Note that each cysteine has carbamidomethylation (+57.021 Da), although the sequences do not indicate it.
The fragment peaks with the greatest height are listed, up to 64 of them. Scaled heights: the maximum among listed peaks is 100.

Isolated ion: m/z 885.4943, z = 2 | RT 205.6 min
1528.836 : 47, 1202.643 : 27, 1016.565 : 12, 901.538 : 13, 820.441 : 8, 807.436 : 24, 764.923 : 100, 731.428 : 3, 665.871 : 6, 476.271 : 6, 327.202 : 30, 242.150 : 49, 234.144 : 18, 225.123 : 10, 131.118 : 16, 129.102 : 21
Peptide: IQPTKWDGILAALESK - possible / LQPTKWDGILAALESK - possible
The sequence fits with Ile and with Leu.
Measured neutral mass: 1768.974 Da
Marked peaks for the first candidate: 129.102: y1-H2O | 225.123: b2-NH3 | 234.144: y2 | 242.150: b2 | 327.202: int. PTK | 476.271: y4 | 665.871: y12++ | 731.428: y7 | 764.923: y14++ | 820.441: y15-NH3++ | 901.538: y9 | 1016.565: y10 | 1202.643: y11 | 1528.836: y14

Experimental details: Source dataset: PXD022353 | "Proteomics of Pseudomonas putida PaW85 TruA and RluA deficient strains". Species sampled: Pseudomonas putida KT2440. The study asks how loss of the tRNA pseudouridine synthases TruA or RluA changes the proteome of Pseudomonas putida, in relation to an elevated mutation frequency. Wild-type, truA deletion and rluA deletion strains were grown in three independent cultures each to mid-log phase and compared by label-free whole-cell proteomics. Recorded for this sample: strain: PaW85 (KT2440 isogenic); material: whole cells; genotype: rluA deletion; medium: M9 glucose + casamino acids; time: mid-log phase. Proteolysis: trypsin. Instrument | LTQ Orbitrap XL.